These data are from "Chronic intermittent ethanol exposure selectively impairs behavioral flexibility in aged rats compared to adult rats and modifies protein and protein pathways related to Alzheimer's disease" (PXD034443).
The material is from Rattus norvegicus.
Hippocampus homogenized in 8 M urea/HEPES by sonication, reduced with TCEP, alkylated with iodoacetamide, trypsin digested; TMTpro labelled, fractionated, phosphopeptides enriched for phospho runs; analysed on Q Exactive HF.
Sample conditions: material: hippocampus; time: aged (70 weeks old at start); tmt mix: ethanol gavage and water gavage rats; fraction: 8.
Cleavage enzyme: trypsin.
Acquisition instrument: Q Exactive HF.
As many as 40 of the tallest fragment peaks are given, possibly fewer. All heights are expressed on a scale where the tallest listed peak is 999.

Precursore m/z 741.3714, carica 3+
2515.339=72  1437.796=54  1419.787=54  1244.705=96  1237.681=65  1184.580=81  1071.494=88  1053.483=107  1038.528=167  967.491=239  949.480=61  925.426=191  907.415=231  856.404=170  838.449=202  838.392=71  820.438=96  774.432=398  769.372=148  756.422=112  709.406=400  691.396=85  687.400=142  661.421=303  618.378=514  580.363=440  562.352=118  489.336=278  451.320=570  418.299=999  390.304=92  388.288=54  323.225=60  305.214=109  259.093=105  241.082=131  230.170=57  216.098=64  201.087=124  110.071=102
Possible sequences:
- [+304.2071]-IAEC[+47.9847]SSQLAEEEEK[+304.2071] (0.90)
Modified residues: a TMTpro tag on the N-terminus, trioxidation on C4 and a TMTpro tag on K14; Chemical formula: C79[13C]14H154N18[15N]4O37S; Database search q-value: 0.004; Measured neutral mass: 2221.092 Da
Peak annotations: 418.299 [b1], 451.320 [y1], 618.378 [b3], 580.363 [y2], 709.406 [y3], 489.336 [b2], 967.491 [y5], 838.449 [y4], 925.426 [b6-H2O], 856.404 [b5], 1038.528 [y6], 769.372 [b4], 241.082 [internal-EE-H2O], 201.087 [internal-AE], 562.352 [y2-H2O], 305.214 [tag ion], 1053.483 [b7-H2O], 259.093 [internal-EE], 820.438 [y4-H2O], 390.304 [a1], 1071.494 [b7], 691.396 [y3-H2O], 1184.580 [b8], 838.392 [b5-H2O], 216.098 [internal-SQ], 949.480 [y5-H2O]